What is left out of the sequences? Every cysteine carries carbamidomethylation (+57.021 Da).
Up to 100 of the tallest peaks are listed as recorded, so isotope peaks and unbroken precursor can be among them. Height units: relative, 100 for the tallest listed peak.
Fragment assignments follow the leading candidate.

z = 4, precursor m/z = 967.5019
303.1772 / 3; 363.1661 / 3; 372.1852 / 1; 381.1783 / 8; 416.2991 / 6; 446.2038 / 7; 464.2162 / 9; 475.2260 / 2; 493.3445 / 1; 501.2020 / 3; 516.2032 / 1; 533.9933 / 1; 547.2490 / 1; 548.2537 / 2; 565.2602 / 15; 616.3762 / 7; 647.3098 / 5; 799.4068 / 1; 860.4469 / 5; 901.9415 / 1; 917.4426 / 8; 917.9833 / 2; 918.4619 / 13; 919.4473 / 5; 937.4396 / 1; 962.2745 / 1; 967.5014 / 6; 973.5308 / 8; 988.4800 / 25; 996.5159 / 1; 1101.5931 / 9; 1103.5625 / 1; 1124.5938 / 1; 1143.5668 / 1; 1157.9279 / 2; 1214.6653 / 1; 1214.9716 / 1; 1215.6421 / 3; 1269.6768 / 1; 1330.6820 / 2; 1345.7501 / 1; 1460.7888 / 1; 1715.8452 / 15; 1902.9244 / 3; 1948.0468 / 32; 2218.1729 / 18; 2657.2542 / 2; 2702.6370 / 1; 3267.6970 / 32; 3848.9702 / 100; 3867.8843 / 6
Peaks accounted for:
- 372.1852: SLGN internal
- 381.1783: b4-NH3
- 416.2991: y3
- 616.3762: y5
- 860.4469: y7
- 901.9415: b18-H2O 2+
- 917.9833: y16 2+
- 967.5014: prec 4+
- 973.5308: y8
- 1345.7501: y11
- 1460.7888: y12
- 1902.9244: b19-NH3
- 1948.0468: y17
- 2218.1729: y20
- 3267.6970: y30
Peptide call: QPATTTPPRPEDSASLGNVLSSSLDMLKIEDAEIRK
Confidence: 0.90
Other contenders: none in contention
Mods: none
Calculated mass: 3865.9731 Da
Precursor mass error: +1.4 ppm
Protein match: Uncharacterized protein (NVIE_004270, A0A060HN22)
Location: 6-41
Residues the ladder does not order: Q1-T6, P7-L16, G17-V19, S21-L24, M26-K28, E30-D31, A32-E33, I34-K36

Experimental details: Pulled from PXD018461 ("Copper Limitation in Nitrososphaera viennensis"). This one is from Nitrososphaera viennensis EN76. Recorded for this sample: strain: EN76; material: cells; treatment: copper limitation (TETA chelator); time: 13 days; extract: TRIzol protein extract. Proteins were cut into peptides with trypsin. MS instrument: Q Exactive Plus. Fragment m/z values are singly charged equivalents where a charge could be assigned, and as recorded otherwise.